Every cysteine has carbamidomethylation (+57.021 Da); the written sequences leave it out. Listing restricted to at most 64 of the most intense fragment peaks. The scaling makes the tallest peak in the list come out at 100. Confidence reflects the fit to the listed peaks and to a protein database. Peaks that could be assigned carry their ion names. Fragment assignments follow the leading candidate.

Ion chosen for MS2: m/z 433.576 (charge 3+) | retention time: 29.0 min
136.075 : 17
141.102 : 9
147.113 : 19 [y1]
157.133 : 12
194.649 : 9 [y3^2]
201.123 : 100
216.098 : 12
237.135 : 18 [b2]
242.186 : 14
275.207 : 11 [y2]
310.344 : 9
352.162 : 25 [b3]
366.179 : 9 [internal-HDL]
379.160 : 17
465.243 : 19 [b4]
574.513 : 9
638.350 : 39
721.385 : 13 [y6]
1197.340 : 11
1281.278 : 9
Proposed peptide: VHDLISDMIKK
Confidence: 0.99
Mods: none; Molecular formula: C57H99N15O17S; Matched intensity: 32%; Cleavages seen: 7 of 10; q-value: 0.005; Peptide ends: one end was not made by the enzyme; Stretches of unproven order: V1-H2, S6-M8

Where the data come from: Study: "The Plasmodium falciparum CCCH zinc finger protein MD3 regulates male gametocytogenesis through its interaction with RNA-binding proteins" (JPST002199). BioID proximity labelling in gametocytes, streptavidin enrichment of biotinylated proteins, then LC-MS/MS proteomics. Digestion protease: trypsin. Fragmentation: HCD.